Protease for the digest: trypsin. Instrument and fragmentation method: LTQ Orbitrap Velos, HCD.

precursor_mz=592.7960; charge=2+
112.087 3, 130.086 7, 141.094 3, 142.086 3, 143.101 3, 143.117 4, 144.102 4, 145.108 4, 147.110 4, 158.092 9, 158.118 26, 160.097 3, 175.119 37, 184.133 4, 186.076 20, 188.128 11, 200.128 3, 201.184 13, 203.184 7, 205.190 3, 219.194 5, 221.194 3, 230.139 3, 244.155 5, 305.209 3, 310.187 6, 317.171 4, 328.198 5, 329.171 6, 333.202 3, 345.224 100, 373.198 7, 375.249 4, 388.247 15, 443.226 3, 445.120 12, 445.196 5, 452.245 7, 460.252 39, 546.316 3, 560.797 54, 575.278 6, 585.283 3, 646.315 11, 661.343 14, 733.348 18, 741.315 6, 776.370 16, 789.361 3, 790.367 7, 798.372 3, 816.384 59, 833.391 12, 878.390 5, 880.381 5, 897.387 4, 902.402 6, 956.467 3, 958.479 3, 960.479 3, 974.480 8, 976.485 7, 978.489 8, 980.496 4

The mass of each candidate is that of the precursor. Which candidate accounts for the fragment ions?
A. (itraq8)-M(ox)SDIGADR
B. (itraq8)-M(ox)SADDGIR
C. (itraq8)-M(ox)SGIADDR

It's B: (itraq8)-M(ox)SADDGIR. Matched b and y ions: 4 for A, 8 for B and 4 for C.

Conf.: very strong, 99%
Peak assignments: y1 = 175.119; y3 = 345.224; y4 = 460.252; y5 = 575.278; y6 = 646.315; y7 = 733.348; b1 = 452.245; b6 = 897.387; y1-17 = 158.092; y3-17 = 328.198; y4-17 = 443.226; b3-64 = 546.316; b4-64 = 661.343; b5-64 = 776.370; b6-64 = 833.391; precursor-64^2 = 560.797; immonium R-17 = 112.087; whole tag = 305.209